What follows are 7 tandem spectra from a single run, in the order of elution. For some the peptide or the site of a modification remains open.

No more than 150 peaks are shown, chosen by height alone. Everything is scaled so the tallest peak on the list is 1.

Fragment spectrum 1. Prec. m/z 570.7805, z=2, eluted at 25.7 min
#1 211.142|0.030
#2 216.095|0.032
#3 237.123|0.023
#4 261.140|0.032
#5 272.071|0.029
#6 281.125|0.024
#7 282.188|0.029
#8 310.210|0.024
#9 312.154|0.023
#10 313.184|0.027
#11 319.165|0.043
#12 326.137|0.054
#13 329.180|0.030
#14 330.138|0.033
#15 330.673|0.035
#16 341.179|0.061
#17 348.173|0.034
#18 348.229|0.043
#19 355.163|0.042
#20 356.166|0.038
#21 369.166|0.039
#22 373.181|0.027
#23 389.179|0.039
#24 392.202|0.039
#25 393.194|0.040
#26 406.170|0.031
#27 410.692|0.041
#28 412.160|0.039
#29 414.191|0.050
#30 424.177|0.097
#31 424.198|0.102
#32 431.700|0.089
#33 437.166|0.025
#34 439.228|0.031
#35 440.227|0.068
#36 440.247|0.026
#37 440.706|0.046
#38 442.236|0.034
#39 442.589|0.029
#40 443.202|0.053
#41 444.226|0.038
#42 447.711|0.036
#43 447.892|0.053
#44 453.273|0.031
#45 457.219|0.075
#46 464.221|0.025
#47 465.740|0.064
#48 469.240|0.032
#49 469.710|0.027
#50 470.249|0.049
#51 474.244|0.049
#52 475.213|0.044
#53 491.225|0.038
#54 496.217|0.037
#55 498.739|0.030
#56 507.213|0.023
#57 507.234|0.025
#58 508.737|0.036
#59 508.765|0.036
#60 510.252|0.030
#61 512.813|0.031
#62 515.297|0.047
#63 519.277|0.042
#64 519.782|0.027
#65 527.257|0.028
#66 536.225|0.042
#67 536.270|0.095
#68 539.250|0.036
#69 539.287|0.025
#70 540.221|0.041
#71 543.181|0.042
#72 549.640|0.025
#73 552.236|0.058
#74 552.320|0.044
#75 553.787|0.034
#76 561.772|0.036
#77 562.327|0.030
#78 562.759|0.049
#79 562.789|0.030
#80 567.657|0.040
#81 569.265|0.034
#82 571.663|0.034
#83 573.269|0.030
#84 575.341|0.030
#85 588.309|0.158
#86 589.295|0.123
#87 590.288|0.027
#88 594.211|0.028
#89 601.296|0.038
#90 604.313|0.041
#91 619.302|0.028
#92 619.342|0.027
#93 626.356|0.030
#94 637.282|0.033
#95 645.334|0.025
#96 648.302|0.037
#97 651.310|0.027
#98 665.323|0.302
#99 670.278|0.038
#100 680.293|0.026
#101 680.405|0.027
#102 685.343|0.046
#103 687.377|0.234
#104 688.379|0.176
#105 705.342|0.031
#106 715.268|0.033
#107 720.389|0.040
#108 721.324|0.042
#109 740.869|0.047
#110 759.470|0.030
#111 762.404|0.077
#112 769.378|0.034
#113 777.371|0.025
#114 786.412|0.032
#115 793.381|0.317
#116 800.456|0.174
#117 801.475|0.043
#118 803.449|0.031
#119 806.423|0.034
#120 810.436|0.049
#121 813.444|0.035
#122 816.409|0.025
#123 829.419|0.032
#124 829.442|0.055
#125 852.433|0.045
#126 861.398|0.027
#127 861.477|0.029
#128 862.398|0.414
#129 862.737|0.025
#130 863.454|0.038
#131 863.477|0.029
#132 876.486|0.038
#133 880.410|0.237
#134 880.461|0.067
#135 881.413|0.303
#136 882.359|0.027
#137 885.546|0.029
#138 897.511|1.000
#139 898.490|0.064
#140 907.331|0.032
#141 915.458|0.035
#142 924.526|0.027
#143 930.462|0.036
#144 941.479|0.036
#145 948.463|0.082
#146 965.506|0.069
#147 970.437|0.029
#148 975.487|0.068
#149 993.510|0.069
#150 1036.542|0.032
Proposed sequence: LPGGNPEQSIE
How sure: confident, 98%
Could also be: none close
Modified residues: none; Intensity explained: 20%; Measured neutral mass: 1139.546 Da; Specificity: one end was not made by the enzyme
Fragment assignments: 862.398: b9-H2O | 793.381: b8 | 665.323: b7 | 880.410: b9 | 993.510: b10 | 965.506: a10 | 975.487: b10-H2O | 552.236: internal-PGGNPE | 648.302: b7-NH3 | 561.772: precursor-H2O^2 | 348.173: y3 | 261.140: y2 | 439.228: b5 | 329.180: internal-QSI | 211.142: b2

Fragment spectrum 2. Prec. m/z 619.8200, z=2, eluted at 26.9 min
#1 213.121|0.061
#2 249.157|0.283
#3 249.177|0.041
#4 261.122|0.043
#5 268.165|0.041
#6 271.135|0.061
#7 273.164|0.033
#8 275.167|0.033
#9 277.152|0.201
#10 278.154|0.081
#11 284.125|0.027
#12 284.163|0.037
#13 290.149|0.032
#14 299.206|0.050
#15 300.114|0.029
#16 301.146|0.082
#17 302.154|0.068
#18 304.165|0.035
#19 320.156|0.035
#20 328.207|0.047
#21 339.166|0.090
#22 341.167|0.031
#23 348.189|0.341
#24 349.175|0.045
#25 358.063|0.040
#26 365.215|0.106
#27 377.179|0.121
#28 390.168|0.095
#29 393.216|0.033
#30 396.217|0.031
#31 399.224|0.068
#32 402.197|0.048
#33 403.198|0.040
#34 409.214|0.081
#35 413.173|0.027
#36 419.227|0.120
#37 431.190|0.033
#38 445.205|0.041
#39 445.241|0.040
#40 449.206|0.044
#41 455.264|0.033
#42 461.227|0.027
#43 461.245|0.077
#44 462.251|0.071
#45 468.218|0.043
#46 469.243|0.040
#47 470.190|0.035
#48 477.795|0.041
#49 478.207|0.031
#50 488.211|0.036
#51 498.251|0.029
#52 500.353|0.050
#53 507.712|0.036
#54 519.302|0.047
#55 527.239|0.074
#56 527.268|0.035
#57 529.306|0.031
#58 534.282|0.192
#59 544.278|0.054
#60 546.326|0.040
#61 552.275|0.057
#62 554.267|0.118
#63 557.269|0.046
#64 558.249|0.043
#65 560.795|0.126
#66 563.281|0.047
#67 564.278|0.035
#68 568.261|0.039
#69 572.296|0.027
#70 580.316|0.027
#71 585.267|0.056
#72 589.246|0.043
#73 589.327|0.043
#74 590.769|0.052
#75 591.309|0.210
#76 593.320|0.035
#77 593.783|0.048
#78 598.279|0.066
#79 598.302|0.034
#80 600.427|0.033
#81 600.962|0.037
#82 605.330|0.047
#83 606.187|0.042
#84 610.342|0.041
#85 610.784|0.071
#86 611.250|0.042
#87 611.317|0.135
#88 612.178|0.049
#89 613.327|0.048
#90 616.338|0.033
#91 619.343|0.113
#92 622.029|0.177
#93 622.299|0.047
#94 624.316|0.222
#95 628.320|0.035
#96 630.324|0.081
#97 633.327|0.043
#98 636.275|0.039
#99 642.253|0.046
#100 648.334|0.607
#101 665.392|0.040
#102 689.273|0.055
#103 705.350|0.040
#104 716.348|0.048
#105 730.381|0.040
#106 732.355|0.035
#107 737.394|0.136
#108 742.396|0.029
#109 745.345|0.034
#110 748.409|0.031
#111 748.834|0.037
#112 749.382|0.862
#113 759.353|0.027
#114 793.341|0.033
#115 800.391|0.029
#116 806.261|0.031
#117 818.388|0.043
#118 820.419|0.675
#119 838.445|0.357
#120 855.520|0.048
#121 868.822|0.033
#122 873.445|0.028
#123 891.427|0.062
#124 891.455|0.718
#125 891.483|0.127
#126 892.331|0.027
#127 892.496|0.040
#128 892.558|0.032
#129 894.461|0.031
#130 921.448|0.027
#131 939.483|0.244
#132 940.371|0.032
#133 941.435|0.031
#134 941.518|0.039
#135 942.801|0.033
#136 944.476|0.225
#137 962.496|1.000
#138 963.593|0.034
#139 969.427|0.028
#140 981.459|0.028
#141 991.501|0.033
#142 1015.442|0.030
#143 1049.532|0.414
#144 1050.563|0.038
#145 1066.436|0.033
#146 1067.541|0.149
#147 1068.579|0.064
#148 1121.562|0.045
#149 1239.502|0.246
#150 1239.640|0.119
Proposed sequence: LYAAATGPEFAK
How sure: confident, 99%
Could also be: none close
Modified residues: none; Intensity explained: 45%; Measured neutral mass: 1237.625 Da; Specificity: one end was not made by the enzyme
Fragment assignments: 962.496: y10 | 749.382: y7 | 891.455: y9 | 820.419: y8 | 648.334: b7 | 348.189: b3 | 249.157: a2 | 944.476: y10-H2O | 591.309: b6 | 277.152: b2 | 611.317: precursor-NH3^2 | 377.179: internal-YAAA | 419.227: b4 | 554.267: y11-H2O^2 | 365.215: y3 | 630.324: b7-H2O | 278.154: b2 13C | 402.197: y8-NH3^2 | 563.281: y11^2 | 445.205: internal-PEFA | 732.355: y7-NH3 | 431.190: internal-GPEF | 873.445: y9-H2O | 284.125: internal-GPE

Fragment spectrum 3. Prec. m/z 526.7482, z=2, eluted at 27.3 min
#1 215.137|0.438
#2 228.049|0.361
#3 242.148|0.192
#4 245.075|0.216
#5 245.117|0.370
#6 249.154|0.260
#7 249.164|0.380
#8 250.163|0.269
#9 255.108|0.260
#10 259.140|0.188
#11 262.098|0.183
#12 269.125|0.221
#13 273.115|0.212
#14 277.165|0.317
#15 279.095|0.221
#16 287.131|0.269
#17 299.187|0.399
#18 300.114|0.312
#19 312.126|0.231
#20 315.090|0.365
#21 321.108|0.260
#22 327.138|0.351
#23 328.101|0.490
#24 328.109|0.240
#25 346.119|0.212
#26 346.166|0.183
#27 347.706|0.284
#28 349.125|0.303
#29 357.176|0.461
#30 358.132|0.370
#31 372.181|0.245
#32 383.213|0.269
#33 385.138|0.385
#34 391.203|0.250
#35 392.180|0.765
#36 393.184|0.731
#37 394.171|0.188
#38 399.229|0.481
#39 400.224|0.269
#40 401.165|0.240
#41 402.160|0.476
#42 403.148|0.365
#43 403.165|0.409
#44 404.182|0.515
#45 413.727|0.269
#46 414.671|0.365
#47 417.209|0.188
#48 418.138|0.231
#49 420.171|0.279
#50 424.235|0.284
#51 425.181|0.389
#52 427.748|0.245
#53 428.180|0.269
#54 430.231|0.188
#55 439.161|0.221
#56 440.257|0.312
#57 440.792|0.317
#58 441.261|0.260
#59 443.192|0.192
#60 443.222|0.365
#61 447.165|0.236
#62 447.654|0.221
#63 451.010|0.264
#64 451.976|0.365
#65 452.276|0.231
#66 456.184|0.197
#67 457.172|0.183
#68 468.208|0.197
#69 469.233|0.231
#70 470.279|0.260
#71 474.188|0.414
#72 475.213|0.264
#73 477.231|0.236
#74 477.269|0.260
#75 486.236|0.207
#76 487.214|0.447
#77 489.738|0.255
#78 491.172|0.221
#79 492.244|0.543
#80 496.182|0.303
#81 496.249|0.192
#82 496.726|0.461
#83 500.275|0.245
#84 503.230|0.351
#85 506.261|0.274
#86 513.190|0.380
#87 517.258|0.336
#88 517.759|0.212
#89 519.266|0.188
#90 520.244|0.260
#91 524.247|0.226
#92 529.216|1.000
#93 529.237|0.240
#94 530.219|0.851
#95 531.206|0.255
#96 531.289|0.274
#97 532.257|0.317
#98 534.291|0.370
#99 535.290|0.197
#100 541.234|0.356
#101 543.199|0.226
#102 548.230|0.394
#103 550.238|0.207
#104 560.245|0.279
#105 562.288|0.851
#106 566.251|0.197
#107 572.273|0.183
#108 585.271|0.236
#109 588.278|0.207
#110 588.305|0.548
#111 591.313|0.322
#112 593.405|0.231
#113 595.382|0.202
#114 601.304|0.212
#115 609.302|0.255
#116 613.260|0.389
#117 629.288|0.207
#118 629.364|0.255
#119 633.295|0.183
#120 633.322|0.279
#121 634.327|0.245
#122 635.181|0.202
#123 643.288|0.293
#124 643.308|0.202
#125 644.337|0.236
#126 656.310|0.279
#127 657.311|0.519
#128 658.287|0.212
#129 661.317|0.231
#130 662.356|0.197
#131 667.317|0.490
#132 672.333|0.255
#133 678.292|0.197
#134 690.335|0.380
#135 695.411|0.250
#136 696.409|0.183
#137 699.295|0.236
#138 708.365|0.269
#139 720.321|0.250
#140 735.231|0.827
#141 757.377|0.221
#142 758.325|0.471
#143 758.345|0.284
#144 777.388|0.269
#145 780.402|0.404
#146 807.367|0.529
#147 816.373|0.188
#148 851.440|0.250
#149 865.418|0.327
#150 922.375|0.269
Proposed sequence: LYDIGAGTNE
How sure: confident, 98%
Could also be: none close
Modified residues: none; Intensity explained: 14%; Measured neutral mass: 1051.482 Da; Specificity: one end was not made by the enzyme
Fragment assignments: 562.288: b5 | 392.180: b3 | 402.160: y4-H2O | 758.325: y8-H2O | 548.230: y6 | 534.291: a5 | 403.148: y4-NH3 | 420.171: y4 | 633.322: b6 | 922.375: y9-NH3 | 531.206: y6-NH3 | 672.333: b7-H2O | 661.317: y7 | 245.075: y2-NH3 | 346.119: y3-NH3 | 643.308: y7-H2O | 535.290: a5 13C | 259.140: b2-H2O

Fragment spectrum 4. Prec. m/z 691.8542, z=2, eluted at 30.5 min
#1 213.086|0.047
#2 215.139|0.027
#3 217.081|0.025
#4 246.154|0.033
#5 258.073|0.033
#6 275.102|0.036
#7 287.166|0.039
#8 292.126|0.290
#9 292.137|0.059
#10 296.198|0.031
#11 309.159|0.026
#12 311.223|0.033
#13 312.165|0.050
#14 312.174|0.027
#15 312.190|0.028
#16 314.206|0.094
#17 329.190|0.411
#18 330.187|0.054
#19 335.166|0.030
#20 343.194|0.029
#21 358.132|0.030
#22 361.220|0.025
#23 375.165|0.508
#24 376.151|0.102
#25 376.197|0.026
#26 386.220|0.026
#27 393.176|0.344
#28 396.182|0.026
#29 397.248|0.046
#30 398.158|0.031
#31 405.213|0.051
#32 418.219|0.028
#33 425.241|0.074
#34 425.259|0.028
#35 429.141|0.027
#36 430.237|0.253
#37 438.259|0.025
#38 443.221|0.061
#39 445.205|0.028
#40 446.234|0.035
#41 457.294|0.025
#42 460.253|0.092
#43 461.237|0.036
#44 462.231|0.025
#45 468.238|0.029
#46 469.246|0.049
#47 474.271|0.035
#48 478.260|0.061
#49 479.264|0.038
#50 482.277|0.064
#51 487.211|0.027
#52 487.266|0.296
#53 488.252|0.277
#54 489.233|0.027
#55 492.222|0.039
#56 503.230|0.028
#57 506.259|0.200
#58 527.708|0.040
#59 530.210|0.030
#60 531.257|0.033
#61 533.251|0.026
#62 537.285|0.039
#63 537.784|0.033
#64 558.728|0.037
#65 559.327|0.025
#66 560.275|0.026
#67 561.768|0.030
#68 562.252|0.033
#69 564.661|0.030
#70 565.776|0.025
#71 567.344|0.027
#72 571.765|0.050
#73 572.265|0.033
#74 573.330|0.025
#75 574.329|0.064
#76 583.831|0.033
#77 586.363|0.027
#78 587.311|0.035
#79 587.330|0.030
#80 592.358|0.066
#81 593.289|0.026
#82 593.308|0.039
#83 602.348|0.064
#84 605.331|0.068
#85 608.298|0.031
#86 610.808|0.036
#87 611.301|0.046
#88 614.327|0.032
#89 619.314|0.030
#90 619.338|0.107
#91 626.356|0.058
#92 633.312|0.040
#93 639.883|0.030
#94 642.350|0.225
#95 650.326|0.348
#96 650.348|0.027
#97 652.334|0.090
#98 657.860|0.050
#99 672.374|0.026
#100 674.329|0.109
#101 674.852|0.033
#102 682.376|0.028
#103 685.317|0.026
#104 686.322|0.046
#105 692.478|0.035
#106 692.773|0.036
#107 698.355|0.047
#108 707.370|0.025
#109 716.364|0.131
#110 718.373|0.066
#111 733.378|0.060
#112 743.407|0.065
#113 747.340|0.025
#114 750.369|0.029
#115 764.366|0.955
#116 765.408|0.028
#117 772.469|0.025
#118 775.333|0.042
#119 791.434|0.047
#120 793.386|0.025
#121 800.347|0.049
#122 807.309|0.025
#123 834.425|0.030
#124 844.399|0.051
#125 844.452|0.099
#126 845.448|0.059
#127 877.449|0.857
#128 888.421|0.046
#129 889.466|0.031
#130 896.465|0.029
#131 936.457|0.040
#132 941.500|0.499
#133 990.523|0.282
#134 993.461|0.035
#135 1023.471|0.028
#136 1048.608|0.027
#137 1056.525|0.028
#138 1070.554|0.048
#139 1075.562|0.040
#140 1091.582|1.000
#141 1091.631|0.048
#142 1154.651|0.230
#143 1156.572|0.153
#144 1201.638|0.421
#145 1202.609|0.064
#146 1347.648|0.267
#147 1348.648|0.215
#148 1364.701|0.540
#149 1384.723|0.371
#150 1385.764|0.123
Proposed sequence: YQTILNYGTPGR
How sure: confident, 99%
Could also be: none close
Modified residues: none; Intensity explained: 51%; Measured neutral mass: 1381.694 Da; Specificity: one end was not made by the enzyme
Fragment assignments: 1091.582: y10 | 764.366: y7 | 877.449: y8 | 375.165: b3-H2O | 1201.638: y11-H2O | 329.190: y3 | 650.326: y6 | 393.176: b3 | 487.266: y5 | 292.126: b2 | 990.523: y9 | 488.252: b4-H2O | 430.237: y4 | 506.259: b4 | 716.364: b6-NH3 | 619.338: b5 | 376.151: b3-NH3 | 1202.609: y11-NH3 | 733.378: b6 | 312.165: y3-NH3 | 469.246: y5-H2O | 936.457: b8-NH3 | 537.285: y10-H2O^2 | 275.102: b2-NH3 | 537.784: y10-H2O^2 13C | 343.194: internal-QTI | 896.465: b7 | 215.139: internal-TI | 489.233: b4-NH3 | 747.340: y7-NH3

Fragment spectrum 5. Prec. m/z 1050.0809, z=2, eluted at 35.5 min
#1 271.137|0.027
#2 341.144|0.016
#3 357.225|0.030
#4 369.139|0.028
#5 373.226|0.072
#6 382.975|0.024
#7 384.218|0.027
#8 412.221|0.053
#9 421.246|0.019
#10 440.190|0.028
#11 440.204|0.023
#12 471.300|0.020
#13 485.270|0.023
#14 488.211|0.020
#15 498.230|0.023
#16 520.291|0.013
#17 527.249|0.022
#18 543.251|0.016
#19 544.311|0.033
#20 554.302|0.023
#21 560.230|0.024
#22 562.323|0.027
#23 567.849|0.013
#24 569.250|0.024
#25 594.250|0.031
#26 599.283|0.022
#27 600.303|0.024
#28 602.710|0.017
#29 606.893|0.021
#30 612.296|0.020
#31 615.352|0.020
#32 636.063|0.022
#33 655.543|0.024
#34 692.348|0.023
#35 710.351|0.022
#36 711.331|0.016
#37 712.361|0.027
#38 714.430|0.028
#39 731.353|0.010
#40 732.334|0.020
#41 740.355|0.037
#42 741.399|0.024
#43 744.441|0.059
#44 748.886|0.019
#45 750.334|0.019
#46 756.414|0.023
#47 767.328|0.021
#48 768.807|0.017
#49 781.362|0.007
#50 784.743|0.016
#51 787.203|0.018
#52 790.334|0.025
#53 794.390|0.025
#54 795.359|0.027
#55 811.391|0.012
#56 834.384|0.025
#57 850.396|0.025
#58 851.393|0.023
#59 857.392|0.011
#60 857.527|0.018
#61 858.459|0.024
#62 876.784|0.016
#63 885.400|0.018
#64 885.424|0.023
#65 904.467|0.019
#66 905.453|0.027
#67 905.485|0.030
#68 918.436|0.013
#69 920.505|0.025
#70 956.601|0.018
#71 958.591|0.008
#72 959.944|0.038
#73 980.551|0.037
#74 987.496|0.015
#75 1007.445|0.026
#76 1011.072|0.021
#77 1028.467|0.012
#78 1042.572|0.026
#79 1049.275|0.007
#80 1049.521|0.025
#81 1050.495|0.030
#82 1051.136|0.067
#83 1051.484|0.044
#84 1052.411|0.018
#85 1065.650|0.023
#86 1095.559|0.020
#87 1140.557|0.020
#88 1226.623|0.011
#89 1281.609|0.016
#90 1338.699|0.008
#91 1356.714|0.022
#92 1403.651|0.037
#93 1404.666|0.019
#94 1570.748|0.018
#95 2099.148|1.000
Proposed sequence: AAAGITDTTNQVVIGAPFKPK
How sure: possible, 60%
Could also be: none close
Measured neutral mass: 2098.147 Da
Fragment assignments: 2099.148: precursor | 744.441: y7 | 271.137: b4 | 384.218: b5 | 600.303: b7 | 858.459: y16^2 | 485.270: b6 | 857.527: y8 | 956.601: y9 | 1338.699: b14-NH3

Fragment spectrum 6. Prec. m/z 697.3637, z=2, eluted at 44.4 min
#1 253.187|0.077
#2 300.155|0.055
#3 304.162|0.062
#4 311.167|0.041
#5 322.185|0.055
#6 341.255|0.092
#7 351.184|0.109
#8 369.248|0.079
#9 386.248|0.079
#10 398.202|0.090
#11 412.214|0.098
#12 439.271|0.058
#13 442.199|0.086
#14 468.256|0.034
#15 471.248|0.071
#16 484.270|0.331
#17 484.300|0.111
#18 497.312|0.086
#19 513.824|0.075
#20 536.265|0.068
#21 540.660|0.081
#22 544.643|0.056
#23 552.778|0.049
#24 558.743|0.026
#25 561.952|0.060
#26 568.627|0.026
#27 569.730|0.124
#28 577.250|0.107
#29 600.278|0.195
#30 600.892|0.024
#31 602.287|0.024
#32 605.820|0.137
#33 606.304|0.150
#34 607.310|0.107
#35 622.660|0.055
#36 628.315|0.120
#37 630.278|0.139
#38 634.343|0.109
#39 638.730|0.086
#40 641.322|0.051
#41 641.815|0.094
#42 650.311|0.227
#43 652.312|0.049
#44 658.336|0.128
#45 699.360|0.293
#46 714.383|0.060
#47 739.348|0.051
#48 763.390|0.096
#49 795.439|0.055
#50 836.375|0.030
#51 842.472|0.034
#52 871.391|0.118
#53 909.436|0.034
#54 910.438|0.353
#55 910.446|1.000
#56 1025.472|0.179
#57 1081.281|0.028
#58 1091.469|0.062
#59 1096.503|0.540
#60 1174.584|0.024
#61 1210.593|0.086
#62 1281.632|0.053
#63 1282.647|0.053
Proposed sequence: IALADPNVMAHLE
How sure: confident, 99%
Could also be: none close
Modified residues: none; Intensity explained: 41%; Measured neutral mass: 1392.713 Da; Specificity: one end was not made by the enzyme
Fragment assignments: 910.446: y8 | 1096.503: y10 | 484.270: b5 | 699.360: y6 | 600.278: y5 | 1025.472: y9 | 341.255: a4 | 398.202: y3 | 369.248: b4 | 300.155: internal-LAD | 322.185: internal-AHL

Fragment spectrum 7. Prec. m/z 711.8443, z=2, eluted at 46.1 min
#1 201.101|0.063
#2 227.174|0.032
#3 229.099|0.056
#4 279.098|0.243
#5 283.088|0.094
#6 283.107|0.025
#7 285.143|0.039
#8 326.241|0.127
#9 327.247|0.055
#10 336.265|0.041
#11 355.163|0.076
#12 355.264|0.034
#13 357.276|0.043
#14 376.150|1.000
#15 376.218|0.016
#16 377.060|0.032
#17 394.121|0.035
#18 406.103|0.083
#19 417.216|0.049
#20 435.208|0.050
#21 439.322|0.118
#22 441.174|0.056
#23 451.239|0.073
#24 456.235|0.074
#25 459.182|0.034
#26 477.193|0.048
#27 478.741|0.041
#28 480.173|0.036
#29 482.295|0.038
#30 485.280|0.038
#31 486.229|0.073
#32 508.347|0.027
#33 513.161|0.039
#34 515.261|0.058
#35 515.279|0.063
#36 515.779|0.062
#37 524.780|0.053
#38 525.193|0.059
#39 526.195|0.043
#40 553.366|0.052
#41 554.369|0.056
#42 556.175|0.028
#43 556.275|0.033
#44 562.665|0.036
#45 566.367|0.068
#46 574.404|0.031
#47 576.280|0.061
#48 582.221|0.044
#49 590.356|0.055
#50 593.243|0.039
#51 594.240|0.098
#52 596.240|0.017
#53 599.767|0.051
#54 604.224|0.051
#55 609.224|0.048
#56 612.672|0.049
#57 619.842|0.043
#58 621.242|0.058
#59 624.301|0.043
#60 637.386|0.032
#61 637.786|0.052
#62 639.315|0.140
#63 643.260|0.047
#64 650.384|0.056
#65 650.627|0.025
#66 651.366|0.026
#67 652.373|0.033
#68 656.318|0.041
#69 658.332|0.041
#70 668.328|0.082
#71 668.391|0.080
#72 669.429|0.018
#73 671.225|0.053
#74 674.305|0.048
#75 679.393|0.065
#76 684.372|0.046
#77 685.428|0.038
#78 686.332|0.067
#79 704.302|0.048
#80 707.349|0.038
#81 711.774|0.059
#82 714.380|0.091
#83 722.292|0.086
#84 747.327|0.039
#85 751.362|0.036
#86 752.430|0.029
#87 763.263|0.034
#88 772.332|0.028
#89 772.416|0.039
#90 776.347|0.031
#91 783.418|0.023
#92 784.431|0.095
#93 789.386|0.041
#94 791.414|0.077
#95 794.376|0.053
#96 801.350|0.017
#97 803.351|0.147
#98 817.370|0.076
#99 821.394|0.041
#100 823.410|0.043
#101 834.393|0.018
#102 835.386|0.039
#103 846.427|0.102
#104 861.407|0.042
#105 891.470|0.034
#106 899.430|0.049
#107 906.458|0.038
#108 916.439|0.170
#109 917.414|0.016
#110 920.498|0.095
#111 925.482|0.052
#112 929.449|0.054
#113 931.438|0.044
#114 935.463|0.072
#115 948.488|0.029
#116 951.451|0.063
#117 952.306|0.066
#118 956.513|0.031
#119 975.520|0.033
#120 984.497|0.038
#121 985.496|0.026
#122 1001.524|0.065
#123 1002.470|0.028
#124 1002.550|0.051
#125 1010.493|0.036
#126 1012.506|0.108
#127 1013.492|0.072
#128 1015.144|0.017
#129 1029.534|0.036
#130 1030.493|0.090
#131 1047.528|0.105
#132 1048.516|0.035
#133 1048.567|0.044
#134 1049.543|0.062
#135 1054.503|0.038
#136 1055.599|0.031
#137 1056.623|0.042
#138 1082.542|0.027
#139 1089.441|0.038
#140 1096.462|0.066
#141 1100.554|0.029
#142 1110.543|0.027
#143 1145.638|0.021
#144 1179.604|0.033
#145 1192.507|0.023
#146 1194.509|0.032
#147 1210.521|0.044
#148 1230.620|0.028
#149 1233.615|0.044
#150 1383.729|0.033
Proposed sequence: VLILNDDYTPME
How sure: confident, 99%
Could also be: none close
Modified residues: none; Intensity explained: 25%; Measured neutral mass: 1421.674 Da; Specificity: one end was not made by the enzyme
Fragment assignments: 376.150: y3 | 279.098: y2 | 326.241: b3 | 439.322: b4 | 1047.528: b9 | 1030.493: b9-NH3 | 668.391: b6 | 650.384: b6-H2O | 327.247: b3 13C | 929.449: b8-NH3 | 553.366: b5 | 477.193: y4 | 1210.521: y10 | 394.121: internal-DDY | 459.182: y4-H2O | 651.366: b6-NH3 | 783.418: b7 | 1192.507: y10-H2O

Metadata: Source organism: Caulobacter vibrioides NA1000. Recorded for this sample: strain: NA1000; medium: PYE. Protease for the digest: trypsin. These spectra were measured on timsTOF Pro.